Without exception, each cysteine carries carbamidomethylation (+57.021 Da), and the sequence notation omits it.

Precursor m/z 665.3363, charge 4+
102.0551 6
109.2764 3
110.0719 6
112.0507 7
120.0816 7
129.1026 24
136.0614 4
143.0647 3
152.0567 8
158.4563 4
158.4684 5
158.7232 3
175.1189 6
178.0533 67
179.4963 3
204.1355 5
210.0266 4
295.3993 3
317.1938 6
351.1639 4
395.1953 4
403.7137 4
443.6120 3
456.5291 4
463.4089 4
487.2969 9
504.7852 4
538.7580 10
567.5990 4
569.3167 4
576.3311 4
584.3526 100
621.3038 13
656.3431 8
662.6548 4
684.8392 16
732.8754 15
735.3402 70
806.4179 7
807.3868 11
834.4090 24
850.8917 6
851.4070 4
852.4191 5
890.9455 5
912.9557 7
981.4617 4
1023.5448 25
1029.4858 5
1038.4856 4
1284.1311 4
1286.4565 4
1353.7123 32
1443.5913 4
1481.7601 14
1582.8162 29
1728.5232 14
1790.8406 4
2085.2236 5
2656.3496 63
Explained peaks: 175.1189 y1; 317.1938 y3; 487.2969 y5; 584.3526 y6; 1023.5448 y10; 576.3311 y11++; 1353.7123 y13; 1481.7601 y14; 1582.8162 y15; 912.9557 y17++; 621.3038 b5; 735.3402 b6; 834.4090 b7; 538.7580 b9++; 732.8754 y14-NH3++; 1029.4858 b18-NH3++; 806.4179 a7; 102.0551 imm E; 120.0816 imm F
Plausible peptides:
1. TRFTDNVNQTQSDKPVENPGIAAR (prob. 99%)
Elemental formula: C111H180N36O40
Monoisotopic mass: 2657.3158 Da
Precursor error: +0.1 ppm
Bonds covered: 12 of 23
Species: Escherichia coli
Residues the ladder does not order: T1-D5, N8-Q9, S12-D13, P15-N18, G20-I21

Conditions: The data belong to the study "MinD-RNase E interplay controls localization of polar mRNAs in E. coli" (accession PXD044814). The sample was obtained from Escherichia coli. Sample conditions: strain: chi1488 (minicell-producing); material: minicells (cell poles); extract: anti-GFP pull-down of MS2-GFP-bound RNA, on-bead tryptic digest. Protease for the digest: trypsin. Note that the instrument was Q Exactive Plus. Peaks come from MaxQuant's processed lists, in which most multiply charged fragments are given as 1+.